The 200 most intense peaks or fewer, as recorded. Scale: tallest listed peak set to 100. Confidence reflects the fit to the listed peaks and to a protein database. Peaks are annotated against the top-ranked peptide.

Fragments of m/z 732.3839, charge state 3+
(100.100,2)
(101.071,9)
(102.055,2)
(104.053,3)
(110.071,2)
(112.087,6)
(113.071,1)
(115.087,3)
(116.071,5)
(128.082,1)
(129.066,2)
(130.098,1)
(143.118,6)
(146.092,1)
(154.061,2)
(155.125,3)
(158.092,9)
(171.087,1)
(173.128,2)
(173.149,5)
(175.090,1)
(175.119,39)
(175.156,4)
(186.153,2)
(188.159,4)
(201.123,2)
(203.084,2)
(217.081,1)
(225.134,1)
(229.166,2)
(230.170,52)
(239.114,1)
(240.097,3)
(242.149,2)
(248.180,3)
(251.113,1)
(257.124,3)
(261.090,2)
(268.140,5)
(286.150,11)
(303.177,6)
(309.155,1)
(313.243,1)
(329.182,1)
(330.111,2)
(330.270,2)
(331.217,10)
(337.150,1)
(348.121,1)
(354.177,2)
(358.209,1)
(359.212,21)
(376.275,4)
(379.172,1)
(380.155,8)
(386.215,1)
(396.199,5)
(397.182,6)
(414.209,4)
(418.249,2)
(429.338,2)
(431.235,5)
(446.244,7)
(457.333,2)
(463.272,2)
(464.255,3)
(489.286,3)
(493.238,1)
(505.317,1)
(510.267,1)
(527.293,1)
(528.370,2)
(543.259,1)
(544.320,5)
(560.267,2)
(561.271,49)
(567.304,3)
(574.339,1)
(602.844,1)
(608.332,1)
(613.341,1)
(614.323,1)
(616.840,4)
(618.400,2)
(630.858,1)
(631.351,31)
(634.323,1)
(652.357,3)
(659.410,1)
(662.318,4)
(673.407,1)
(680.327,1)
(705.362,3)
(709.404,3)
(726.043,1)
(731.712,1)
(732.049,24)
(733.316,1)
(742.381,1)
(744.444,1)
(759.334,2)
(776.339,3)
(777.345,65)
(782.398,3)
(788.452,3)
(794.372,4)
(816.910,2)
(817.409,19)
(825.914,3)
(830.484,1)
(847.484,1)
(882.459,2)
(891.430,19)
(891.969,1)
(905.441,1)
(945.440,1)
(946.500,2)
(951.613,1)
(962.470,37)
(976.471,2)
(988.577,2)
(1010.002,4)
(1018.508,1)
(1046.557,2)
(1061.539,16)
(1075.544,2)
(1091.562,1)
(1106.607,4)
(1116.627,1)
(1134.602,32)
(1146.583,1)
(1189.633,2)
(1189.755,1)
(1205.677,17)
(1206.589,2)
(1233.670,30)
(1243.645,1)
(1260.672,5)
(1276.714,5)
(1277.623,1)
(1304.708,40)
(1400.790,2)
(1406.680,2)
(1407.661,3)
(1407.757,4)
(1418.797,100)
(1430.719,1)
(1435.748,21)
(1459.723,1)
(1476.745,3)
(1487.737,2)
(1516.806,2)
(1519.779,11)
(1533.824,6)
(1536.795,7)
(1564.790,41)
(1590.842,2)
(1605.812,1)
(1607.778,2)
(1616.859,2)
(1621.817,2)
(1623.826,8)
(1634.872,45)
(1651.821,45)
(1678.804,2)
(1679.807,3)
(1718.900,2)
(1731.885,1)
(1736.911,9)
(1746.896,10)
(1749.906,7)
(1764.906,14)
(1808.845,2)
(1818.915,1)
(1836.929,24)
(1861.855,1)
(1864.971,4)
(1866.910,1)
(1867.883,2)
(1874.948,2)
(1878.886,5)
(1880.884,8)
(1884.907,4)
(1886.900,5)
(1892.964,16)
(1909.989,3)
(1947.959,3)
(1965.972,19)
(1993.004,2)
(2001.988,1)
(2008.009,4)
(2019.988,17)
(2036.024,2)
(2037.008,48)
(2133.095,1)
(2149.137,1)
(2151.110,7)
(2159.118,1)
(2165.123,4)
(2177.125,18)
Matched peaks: y1+ +R at 175.119, y2+ +Q at 303.177, y3+ +Q at 431.235, y4+ +L at 544.320, y5+ +S at 631.351, y7+ +ME at 891.430, y8+ +A at 962.470, y9+ +V at 1061.539, y10+ +K(tmt) at 1418.797, y11+ +D at 1533.824, y12+ +T at 1634.872, y13+ +D at 1749.906, y14+ +S at 1836.929, b1+ +(tmt)-E at 359.212, b2+ +S at 446.244, b3+ +D at 561.271, b4+ +T at 662.318, b5+ +D at 777.345, b6+ +K(tmt) at 1134.602, b7+ +V at 1233.670, b8+ +A at 1304.708, b9+ +M at 1435.748, b10+ +E at 1564.790, b11+ +S at 1651.821, b12+ +L at 1764.906, b13+ +Q at 1892.964, y1-NH3+ at 158.092, y2-NH3+ at 286.150, y3-NH3+ at 414.209, y4-NH3+ at 527.293, y5-H2O+ at 613.341, y5-NH3+ at 614.323, y6-H2O+ at 742.381, y8-NH3+ at 945.440, y10-H2O+ at 1400.790, y11-NH3+ at 1516.806, y12-H2O+ at 1616.859, y13-H2O+ at 1731.885, y14-H2O+ at 1818.915, b3-H2O+ at 543.259, b5-H2O+ at 759.334, b7-H2O++ at 608.332, b11-H2O++ at 817.409, b12-H2O+ at 1746.896, b13-H2O+ at 1874.948, a1+ at 331.217, a2+ at 418.249, a4+ at 634.323, a6+ at 1106.607, a7+ at 1205.677, a8+ at 1276.714, a9+ at 1407.757, a10+ at 1536.795, a11+ at 1623.826, a12+ at 1736.911, a13+ at 1864.971, internal SL-CO at 173.128, internal AM-CO at 175.090, internal SL at 201.123, internal AM at 203.084, internal DT at 217.081, internal LQ at 242.149, internal QQ at 257.124, internal ME at 261.090, internal SLQ at 329.182, internal MES-H2O at 330.111, internal MES at 348.121, internal K(tmt)V-CO at 429.338, internal K(tmt)V at 457.333, internal K(tmt)VA at 528.370, internal TDK(tmt) at 574.339, internal K(tmt)VAM at 659.410, internal TDK(tmt)V at 673.407, immonium Q at 101.071, immonium E at 102.055, immonium M at 104.053, immonium R-NH3 at 112.087, whole tag at 230.170
Proposed sequence: (tmt)-ESDTDK(tmt)VAMESLQQR
Estimated confidence: near certain, 99%
Mods: a TMT 6/10/11-plex tag on the N-terminus and a TMT 6/10/11-plex tag on K6
Chemical formula: C85[13C]8H157N23[15N]2O33S
Order not fixed by the main ion series: none

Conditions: The sample originates from Staphylococcus aureus. Digestion of the proteins employed trypsin. Acquisition instrument: Q Exactive.